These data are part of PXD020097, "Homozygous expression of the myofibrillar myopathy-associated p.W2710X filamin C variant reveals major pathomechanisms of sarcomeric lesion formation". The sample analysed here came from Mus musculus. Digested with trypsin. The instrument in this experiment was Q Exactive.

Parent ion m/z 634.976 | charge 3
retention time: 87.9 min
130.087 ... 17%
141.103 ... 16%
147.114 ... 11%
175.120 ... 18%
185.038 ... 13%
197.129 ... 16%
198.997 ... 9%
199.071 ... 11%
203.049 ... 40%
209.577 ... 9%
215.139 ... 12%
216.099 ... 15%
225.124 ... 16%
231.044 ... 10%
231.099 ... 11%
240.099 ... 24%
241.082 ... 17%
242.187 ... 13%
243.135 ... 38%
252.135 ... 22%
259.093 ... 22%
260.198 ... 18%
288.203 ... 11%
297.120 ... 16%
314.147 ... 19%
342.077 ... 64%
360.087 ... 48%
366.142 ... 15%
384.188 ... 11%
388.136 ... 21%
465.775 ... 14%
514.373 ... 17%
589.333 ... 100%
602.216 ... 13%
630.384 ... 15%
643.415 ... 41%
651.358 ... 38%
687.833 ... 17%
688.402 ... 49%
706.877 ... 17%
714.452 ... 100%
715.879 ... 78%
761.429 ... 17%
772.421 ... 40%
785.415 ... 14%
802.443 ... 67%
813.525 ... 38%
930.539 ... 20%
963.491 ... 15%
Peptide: C[Pyro-carbamidomethyl]SELEEELKNVTNNLK, 75%
Neutral mass: 1901.906 Da
Fragment annotation: 589.333 -> y5, 715.879 -> y12^2, 802.443 -> y7, 342.077 -> b3-H2O, 688.402 -> y6, 360.087 -> b3, 203.049 -> a2, 772.421 -> y13^2, 243.135 -> int EL, 651.358 -> y11^2, 259.093 -> int EE, 388.136 -> int EEE, 930.539 -> y8, 260.198 -> y2, 130.087 -> y1-NH3, 706.877 -> y12-H2O^2, 241.082 -> int EE-H2O, 225.124 -> int EL-H2O, 216.099 -> int TN, 785.415 -> y7-NH3, 465.775 -> y8^2, 602.216 -> b5, 242.187 -> y2-H2O, 215.139 -> int EL-CO, 231.099 -> int EE-CO, 147.114 -> y1, 231.044 -> b2